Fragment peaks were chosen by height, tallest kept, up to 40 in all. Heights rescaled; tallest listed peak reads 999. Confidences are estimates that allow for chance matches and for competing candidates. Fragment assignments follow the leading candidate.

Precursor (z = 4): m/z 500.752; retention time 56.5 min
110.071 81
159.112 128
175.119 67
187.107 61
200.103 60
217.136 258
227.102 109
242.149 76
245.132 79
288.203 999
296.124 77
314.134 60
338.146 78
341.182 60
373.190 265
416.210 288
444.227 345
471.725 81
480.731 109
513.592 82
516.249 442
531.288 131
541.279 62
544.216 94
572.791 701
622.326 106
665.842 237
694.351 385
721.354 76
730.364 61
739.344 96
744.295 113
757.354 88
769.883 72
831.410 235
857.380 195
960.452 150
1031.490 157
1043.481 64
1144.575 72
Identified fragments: y2 at 288.20 | y9(2+) at 572.79 | y8(2+) at 516.25 | y5 at 694.35 | b4 at 444.23 | y6(2+) at 416.21 | b3 at 373.19 | a2 at 217.14 | y11(2+) at 665.84 | y6 at 831.41 | y8 at 1031.49 | y7 at 960.45 | y4 at 531.29 | int SV-CO at 159.11 | int PE at 227.10 | y7(2+) at 480.73 | y10(2+) at 622.33 | b7-H2O at 739.34 | int HYQD at 544.22 | b7 at 757.35 | y7-H2O(2+) at 471.73 | Imm-H at 110.07 | b2 at 245.13 | int AEH at 338.15 | int PES-H2O at 296.12 | y12-H2O(2+) at 721.35 | int LQ at 242.15 | y13-H2O(2+) at 769.88 | y9 at 1144.58 | y1 at 175.12 | b5 at 541.28 | y12(2+) at 730.36 | int SV at 187.11 | int QA at 200.10 | int PES at 314.13
Candidate sequences:
#1 MLQAPESVLAEHYQDLR: 0.99
Modified residues: none; Monoisotopic mass: 1998.9833 Da; Bonds covered: 14 of 16; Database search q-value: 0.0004; From protein: Nucleoside diphosphate kinase, mitochondrial (NME4, O00746); Position in protein: 73-89; Organism: Homo sapiens; Observed mass: 1998.979 Da

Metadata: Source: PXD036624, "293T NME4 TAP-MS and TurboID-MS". Taxonomy: Homo sapiens. The peptides result from digestion with trypsin. These are HCD spectra acquired on Q Exactive HF.